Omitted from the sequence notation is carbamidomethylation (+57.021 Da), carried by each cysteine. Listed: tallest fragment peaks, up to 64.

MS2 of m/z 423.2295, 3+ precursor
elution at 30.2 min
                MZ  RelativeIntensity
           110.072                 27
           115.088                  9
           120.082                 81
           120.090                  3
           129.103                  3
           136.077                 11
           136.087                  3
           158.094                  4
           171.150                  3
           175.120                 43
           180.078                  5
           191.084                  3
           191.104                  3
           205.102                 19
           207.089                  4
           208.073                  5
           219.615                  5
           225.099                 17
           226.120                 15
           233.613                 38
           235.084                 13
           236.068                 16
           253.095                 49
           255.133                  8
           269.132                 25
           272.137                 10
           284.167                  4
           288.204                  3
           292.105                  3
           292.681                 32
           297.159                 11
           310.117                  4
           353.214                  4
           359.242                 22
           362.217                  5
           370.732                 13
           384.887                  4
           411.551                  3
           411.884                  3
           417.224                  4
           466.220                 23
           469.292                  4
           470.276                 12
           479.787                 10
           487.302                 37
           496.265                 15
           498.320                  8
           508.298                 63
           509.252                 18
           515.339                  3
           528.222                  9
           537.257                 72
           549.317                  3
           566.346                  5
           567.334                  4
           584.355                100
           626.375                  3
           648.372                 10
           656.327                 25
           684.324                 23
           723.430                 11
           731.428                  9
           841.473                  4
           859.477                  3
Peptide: RDHGAFPQALR 99%
PTMs: none
Precursor mass error: +6.7 ppm
Protein: Breast carcinoma-amplified sequence 4 (BCAS4, Q8TDM0)
Species: Homo sapiens
Order not fixed by the main ion series: R1-D2
Ion assignments: {"110.07": "immonium H", "120.08": "immonium F", "158.09": "y1-NH3", "175.12": "y1", "205.10": "b3++", "225.10": "b4-NH3++", "226.12": "PQ internal", "233.61": "b4++", "253.10": "DH internal", "269.13": "b5++", "272.14": "b2", "284.17": "y5-NH3++", "288.20": "y2", "292.68": "y5++", "297.16": "PQA internal", "310.12": "DHG internal", "359.24": "y3", "417.22": "precursor-H2O+++", "466.22": "b4", "469.29": "y4-H2O", "470.28": "y4-NH3", "487.30": "y4", "537.26": "b5", "567.33": "y5-NH3", "584.36": "y5", "656.33": "a6", "684.32": "b6", "731.43": "y6", "859.48": "y8"}

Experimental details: Sample: Homo sapiens. Precursor fragmentation: HCD.